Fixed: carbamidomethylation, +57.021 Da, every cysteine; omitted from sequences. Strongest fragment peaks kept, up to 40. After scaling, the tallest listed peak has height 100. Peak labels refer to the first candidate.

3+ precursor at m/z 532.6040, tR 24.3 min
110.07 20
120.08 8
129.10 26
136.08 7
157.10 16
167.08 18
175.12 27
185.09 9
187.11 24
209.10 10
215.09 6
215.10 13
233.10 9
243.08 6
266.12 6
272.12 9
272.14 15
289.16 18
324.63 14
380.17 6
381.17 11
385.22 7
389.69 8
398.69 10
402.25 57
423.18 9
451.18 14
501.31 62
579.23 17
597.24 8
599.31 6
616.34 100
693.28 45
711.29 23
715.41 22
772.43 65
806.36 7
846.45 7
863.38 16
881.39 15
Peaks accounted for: 175.12: y1 +R | 289.16: y2 +N | 402.25: y3 +L | 501.31: y4 +V | 616.34: y5 +D | 715.41: y6 +V | 772.43: y7 +G | 597.24: b5 | 711.29: b6 +N | 881.39: b8 +IG | 272.14: y2-NH3 | 385.22: y3-NH3 | 599.31: y5-NH3 | 243.08: b2-H2O | 451.18: b4-H2O | 579.23: b5-H2O | 693.28: b6-H2O | 806.36: b7-H2O | 863.38: b8-H2O | 233.10: a2 | 129.10: GV-CO internal | 157.10: GV internal | 187.11: VD-CO internal | 209.10: AH internal | 215.10: VD internal | 266.12: HQ internal | 272.12: GVD internal | 380.17: HQN internal | 110.07: H immonium
Proposed peptide: EMAHQNIGVDVLNR
Posterior probability: 99%
Mods: none; Formula: C66H110N22O22S; Theoretical neutral mass: 1594.7886 Da; Mass error: +1.0 ppm; Explained intensity: 86%; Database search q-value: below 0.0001; Taxon: Aliivibrio salmonicida; Observed mass: 1594.790 Da

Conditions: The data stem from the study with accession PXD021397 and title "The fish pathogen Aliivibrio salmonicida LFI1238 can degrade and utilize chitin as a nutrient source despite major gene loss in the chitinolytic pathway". The sample comes from Aliivibrio salmonicida LFI1238. Experimental condition: strain: LFI1238; medium: minimal medium with 1% beta-chitin as sole carbon source; time: mid-exponential phase. Digested with trypsin. Spectra from Q Exactive, fragmentation method HCD.